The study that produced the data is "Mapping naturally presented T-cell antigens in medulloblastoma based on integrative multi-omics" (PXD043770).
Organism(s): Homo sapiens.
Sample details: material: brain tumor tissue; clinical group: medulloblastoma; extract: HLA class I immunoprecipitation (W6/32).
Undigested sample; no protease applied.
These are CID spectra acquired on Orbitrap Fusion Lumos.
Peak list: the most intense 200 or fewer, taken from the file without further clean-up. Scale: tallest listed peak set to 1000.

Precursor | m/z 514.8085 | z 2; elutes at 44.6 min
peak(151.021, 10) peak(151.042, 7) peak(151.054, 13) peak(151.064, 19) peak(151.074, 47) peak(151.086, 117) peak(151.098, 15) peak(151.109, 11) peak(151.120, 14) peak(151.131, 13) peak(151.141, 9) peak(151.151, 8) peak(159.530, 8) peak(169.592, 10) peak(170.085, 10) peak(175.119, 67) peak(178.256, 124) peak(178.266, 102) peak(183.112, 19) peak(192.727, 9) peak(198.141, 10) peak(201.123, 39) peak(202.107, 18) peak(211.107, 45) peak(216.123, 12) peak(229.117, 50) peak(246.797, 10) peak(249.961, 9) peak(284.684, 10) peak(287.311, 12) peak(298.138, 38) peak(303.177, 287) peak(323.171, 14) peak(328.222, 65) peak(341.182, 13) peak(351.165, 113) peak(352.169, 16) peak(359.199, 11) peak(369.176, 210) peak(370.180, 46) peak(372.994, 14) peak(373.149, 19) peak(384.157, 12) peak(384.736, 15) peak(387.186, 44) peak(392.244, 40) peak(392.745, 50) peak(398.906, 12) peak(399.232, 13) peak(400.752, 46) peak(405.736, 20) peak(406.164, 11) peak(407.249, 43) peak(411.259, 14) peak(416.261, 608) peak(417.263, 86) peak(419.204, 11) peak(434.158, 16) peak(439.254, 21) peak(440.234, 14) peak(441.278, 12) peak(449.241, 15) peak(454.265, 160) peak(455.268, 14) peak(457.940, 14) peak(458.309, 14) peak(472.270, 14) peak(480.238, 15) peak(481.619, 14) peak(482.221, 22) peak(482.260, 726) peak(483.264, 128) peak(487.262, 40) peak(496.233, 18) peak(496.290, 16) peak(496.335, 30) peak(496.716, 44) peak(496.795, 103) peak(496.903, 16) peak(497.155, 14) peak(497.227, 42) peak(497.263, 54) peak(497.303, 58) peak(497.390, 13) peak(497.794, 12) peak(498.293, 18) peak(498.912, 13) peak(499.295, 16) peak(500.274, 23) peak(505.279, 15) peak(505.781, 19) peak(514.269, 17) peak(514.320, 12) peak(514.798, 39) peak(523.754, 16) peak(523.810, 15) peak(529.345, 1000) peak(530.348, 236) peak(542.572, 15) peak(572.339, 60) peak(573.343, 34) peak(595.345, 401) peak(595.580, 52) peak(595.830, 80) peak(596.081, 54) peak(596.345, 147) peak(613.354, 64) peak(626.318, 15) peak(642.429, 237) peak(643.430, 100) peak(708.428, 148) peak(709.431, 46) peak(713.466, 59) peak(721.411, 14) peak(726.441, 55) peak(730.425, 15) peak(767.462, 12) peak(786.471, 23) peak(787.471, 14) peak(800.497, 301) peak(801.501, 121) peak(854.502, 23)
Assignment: EVSAIIIQR
Est. probability: 0.99
Other candidates: none close
Mods: none
Mass error: -0.1 ppm
Intensity explained: 67%
Bond coverage: 7 of 8
Source protein: Sodium channel protein type 2 subunit alpha (SCN2A, Q99250)
Residues: 1906-1914
Protein's organism: Homo sapiens
Residues whose order the peaks leave open: E1-V2
What each peak is:
175.12: y1 +R
303.18: y2 +Q
416.26: y3 +I
529.35: y4 +I
642.43: y5 +I
713.47: y6 +A
800.50: y7 +S
400.75: y7++
229.12: b2 +EV
387.19: b4 +SA
500.27: b5 +I
613.35: b6 +I
726.44: b7 +I
854.50: b8 +Q
399.23: y3-NH3
441.28: y8-H2O++
211.11: b2-H2O
298.14: b3-H2O
369.18: b4-H2O
482.26: b5-H2O
595.35: b6-H2O
708.43: b7-H2O
201.12: a2
370.18: b4-H2O 13C
417.26: y3 13C
483.26: b5-H2O 13C
530.35: y4 13C
643.43: y5 13C
709.43: b7-H2O 13C
801.50: y7 13C